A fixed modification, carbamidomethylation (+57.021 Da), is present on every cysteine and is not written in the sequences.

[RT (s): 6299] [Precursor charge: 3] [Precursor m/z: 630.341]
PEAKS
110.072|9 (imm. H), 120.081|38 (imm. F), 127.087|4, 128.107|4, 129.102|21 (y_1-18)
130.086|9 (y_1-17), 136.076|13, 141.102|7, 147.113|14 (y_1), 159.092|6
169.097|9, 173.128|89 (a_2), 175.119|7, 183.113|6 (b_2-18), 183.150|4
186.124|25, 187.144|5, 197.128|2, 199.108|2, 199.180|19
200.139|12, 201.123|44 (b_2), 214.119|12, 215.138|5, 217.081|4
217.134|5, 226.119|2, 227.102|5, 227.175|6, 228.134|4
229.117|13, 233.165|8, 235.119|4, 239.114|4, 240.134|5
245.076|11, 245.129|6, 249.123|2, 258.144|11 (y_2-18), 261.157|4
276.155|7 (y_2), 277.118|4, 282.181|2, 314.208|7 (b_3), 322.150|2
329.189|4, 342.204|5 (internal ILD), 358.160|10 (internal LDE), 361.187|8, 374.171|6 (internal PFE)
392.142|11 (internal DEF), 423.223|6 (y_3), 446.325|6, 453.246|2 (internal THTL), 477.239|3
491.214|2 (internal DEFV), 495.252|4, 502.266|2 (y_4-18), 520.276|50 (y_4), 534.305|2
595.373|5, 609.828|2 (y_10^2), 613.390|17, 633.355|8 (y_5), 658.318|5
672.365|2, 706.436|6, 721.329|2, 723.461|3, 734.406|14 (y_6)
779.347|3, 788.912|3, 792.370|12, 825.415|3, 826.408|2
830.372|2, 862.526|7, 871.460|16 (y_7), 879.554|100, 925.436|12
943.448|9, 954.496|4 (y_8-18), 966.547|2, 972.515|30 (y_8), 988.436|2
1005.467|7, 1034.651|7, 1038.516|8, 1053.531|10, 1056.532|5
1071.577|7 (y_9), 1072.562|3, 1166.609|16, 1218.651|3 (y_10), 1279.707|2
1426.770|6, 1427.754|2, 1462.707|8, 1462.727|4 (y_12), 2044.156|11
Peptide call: SLILDEFVTHTLPFEK, confident
Chemical formula: C89H137N19O26 | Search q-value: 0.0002 | Protein match: S-(hydroxymethyl)glutathione dehydrogenase (409773, A0A7M7TF27) | Neutral mass: 1888.001 Da

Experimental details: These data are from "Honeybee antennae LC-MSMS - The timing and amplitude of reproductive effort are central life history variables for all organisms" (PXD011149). The sample under study is from Apis mellifera. The peptides come from proteins digested with trypsin. MS used: Q Exactive.